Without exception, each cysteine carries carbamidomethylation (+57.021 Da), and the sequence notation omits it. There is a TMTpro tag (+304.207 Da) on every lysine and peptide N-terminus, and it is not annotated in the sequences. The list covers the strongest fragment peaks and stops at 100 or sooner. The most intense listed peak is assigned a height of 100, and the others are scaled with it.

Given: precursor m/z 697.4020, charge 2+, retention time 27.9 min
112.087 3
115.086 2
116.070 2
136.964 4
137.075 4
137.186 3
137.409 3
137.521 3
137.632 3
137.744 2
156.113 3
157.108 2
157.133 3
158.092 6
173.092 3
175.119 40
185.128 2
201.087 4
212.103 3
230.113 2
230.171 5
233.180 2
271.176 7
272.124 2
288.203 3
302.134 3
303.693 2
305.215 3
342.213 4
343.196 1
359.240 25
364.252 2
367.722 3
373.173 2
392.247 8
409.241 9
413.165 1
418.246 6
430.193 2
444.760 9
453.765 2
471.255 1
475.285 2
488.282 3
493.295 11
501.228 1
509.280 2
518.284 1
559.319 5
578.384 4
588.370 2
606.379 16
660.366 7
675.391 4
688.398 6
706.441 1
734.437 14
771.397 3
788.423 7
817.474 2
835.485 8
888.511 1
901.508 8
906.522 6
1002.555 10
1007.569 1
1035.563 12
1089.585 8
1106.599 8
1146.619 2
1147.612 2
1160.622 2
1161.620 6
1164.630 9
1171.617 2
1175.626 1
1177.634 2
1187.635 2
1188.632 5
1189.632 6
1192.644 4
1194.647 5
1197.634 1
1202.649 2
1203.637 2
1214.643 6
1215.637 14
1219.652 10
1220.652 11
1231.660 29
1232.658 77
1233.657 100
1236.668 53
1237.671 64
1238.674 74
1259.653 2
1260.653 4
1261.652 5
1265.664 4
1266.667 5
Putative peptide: STIQTAEALR
Estimated confidence: 0.99
Modifications: only the fixed ones
Calculated mass: 1392.7897 Da
Precursor mass error: -0.2 ppm
Explained intensity: 29%
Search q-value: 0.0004
Residues the ladder does not order: none
Assigned peaks:
175.119 → y1
359.240 → y3
606.379 → b3
734.437 → b4
1035.563 → b7
493.295 → b2
1002.555 → y9
835.485 → b5
392.247 → b1
901.508 → y8
1106.599 → b8
660.366 → y6
271.176 → y2-NH3
788.423 → y7
906.522 → b6
158.092 → y1-NH3
688.398 → prec-H2O²⁺
559.319 → y5
342.213 → y3-NH3
578.384 → a3
288.203 → y2
305.215 → whole tag
771.397 → y7-NH3
488.282 → y4
302.134 → internal TAE
112.087 → Imm-R-NH3
817.474 → b5-H2O
475.285 → b2-H2O
272.124 → internal AEA
364.252 → a1
373.173 → internal TAEA
430.193 → internal QTAE
588.370 → b3-H2O
1202.649 → b9-NH3
157.108 → y1-H2O
343.196 → internal TIQ
888.511 → b6-H2O
706.441 → a4
1007.569 → a7
471.255 → y4-NH3

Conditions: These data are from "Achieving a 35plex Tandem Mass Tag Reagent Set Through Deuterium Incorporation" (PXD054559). Biological source: Homo sapiens. Experimental condition: material: cells. Cleaved with trypsin. For these spectra the fragmentation method was HCD.